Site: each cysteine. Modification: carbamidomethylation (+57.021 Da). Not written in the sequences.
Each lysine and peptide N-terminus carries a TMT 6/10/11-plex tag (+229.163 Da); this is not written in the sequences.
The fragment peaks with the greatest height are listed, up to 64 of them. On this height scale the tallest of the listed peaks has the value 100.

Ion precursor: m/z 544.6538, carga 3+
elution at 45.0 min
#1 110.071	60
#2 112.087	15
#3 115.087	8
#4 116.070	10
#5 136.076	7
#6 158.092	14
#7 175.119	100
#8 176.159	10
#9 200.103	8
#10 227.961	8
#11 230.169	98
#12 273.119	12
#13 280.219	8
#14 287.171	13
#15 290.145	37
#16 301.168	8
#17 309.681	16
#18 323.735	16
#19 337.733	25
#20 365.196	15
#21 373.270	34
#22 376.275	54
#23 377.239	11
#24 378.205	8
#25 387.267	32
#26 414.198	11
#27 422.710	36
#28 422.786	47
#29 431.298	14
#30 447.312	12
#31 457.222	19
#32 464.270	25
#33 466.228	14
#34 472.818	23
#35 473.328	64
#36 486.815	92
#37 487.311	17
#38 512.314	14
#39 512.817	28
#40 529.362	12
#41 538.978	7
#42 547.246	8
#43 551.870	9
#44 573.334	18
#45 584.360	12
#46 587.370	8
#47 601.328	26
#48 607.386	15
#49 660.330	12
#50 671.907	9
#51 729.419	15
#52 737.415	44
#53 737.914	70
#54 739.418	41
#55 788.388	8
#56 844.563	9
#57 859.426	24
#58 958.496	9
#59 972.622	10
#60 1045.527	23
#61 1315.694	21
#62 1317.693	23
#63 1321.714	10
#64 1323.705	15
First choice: KSVAQLQEDR
Reliability: 99%
Modifications: only the fixed ones
Calculated monoisotopic mass: 1630.9408 Da
Precursor mass error: -0.8 ppm
Share of listed intensity explained: 41%
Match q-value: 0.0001
Protein match: Proteasome subunit alpha type-7-1 (Prosalpha4, P22769)
Taxon: Drosophila melanogaster
Marked peaks: 112.09 = imm R-17, 158.09 = y1-17, 175.12 = y1, 230.17 = cleaved tag, 273.12 = y2-17, 290.15 = y2, 337.73 = b2^2+, 387.27 = b3^2+, 422.79 = b4^2+, 486.82 = b5^2+, 538.98 = precursor-17^3+, 547.25 = y4, 607.39 = b7^2+, 660.33 = y5, 671.91 = b8^2+, 729.42 = b9^2+, 788.39 = y6, 844.56 = b4, 859.43 = y7, 958.50 = y8, 972.62 = b5, 1045.53 = y9

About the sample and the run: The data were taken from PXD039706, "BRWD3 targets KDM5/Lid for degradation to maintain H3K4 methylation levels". Organism: Drosophila melanogaster. Experimental condition: material: embryos; time: 18-24 h after egg laying; extract: anti-HA immunoprecipitation; mixed conditions: BRWD3-HA IP and Oregon-R control IP, 3 replicates each. Cleavage enzyme: trypsin. These are HCD spectra acquired on Orbitrap Fusion.